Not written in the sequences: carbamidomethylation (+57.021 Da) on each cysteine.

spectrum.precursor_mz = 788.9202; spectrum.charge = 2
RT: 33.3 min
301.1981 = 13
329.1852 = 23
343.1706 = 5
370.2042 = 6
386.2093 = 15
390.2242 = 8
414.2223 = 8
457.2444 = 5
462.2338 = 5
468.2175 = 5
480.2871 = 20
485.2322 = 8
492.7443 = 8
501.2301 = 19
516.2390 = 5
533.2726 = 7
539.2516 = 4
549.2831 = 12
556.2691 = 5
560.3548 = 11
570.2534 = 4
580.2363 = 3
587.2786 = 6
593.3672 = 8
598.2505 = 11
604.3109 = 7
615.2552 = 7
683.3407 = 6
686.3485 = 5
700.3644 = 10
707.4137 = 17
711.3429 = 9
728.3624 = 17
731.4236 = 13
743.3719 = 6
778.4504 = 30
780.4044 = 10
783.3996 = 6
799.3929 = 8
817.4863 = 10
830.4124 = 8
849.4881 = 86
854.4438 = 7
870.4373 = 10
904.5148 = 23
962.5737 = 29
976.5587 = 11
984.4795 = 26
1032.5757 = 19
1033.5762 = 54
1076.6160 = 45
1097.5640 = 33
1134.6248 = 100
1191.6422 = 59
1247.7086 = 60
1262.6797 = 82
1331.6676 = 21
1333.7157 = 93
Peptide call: DKAADNIAANLYAVK - almost certain, 99%
Mods: none | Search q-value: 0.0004 | Precursor neutral mass: 1575.826 Da
Fragment annotation:
* 1333.7157 = y13
* 849.4881 = y8
* 1262.6797 = y12
* 1191.6422 = y11
* 1076.6160 = y10
* 1097.5640 = b11
* 778.4504 = y7
* 962.5737 = y9
* 984.4795 = b10
* 1331.6676 = b13
* 480.2871 = y4
* 501.2301 = b5
* 707.4137 = y6
* 728.3624 = b7
* 386.2093 = b4
* 549.2831 = b11²⁺
* 598.2505 = b6-NH3
* 780.4044 = p-NH3²⁺
* 700.3644 = a7
* 870.4373 = b9
* 593.3672 = y5
* 799.3929 = b8
* 492.7443 = b10²⁺
* 462.2338 = internal ANLY

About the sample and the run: The specimen is from Arabidopsis thaliana. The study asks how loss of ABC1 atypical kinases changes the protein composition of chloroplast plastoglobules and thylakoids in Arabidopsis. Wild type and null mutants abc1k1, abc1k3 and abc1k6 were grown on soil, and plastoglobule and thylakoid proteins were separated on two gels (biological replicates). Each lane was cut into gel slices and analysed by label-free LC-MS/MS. Sample details: strain: Col-0; time: 2.5 weeks growth; medium: soil, 16 hour photoperiod. Protease for the digest: trypsin. Recorded on Q Exactive.